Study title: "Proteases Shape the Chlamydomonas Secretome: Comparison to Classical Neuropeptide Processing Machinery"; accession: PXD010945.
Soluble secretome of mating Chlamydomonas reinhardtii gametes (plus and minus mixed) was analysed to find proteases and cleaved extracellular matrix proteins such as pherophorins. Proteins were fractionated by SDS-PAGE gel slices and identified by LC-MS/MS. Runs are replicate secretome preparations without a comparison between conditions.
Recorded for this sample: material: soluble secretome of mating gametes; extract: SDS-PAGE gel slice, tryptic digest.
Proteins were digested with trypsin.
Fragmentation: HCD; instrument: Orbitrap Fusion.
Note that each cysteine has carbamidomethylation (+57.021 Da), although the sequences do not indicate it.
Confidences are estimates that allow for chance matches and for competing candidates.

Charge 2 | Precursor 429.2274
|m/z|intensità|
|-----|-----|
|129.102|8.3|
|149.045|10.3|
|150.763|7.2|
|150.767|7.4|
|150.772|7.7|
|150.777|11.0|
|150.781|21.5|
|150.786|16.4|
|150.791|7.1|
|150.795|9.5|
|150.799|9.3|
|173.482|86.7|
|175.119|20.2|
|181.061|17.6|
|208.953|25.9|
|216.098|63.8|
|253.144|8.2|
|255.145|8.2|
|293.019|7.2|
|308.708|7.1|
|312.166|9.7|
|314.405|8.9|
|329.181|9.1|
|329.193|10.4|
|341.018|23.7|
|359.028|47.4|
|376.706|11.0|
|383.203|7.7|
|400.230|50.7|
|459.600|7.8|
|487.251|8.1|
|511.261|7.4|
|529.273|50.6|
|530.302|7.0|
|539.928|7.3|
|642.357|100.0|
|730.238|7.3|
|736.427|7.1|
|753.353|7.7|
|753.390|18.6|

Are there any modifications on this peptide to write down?
Nope.

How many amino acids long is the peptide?
Length: 8 residues.

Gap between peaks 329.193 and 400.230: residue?
The interval measures 71.037 and matches alanine (A), residue mass 71.037.

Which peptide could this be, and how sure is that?
* SQLEAGPR (prob. 0.99)

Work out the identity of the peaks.
y1 175.119
b2 216.098
y2-NH3 255.145
y3-NH3 312.166
b3 329.181
y3 329.193
y7-H2O^2+ 376.706
y4-NH3 383.203
y4 400.230
y5-H2O 511.261
y5 529.273
y6 642.357
y7-NH3 753.390

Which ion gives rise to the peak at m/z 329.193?
Identity of m/z 329.193: y3 - the last 3 residues (GPR), charge 1+.

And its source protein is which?
Inner-arm dynein f/I1 light chain (MOT7, A0A2K3E783), residues 7 to 14.